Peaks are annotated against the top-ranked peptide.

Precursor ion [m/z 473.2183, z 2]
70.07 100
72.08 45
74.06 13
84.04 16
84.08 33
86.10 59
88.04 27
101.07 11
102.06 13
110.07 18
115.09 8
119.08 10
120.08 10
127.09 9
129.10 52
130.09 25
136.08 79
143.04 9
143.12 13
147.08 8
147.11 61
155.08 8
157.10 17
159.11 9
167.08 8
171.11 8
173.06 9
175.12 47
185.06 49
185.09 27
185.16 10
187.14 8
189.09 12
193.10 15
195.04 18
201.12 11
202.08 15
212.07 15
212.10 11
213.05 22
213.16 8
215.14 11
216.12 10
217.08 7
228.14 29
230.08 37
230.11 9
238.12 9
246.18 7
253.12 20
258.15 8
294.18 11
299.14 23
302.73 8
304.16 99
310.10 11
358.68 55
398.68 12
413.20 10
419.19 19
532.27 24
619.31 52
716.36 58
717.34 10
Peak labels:
| m/z | ion |
|---|---|
| 175.12 | y1 |
| 304.16 | y2 |
| 419.19 | y3 |
| 532.27 | y4 |
| 619.31 | y5 |
| 716.36 | y6 |
| 358.68 | y6²⁺ |
| 230.08 | b2 |
| 212.07 | b2-H2O |
| 213.05 | b2-NH3 |
| 310.10 | b3-NH3 |
| 88.04 | a1 |
| 202.08 | a2 |
| 299.14 | a3 |
| 157.10 | PS-CO internal |
| 167.08 | PS-H2O internal |
| 185.09 | PS internal |
| 201.12 | SI internal |
| 212.10 | NP internal |
| 413.20 | PSID internal |
| 70.07 | immonium P |
| 84.04 | immonium E-H2O |
| 86.10 | immonium L/I |
| 102.06 | immonium E |
Match: DNPSIDER [confident]
Monoisotopic mass: 944.4199 Da; Error: +2.2 ppm; Share of listed intensity explained: 52%; Cleavages seen: 6 of 7; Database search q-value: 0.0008; From protein: Transmembrane protein 256 homolog (CELE_Y106G6H.8, Q9U2Z9); Taxon: Caenorhabditis elegans; Neutral mass: 944.422 Da; Residues whose order the peaks leave open: D1-N2

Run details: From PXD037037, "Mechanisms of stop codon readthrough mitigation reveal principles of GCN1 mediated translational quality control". The study covers Caenorhabditis elegans and Homo sapiens. Protein cleavage by trypsin. The peptide ions were fragmented by HCD; the mass spectrometer was Q Exactive HF.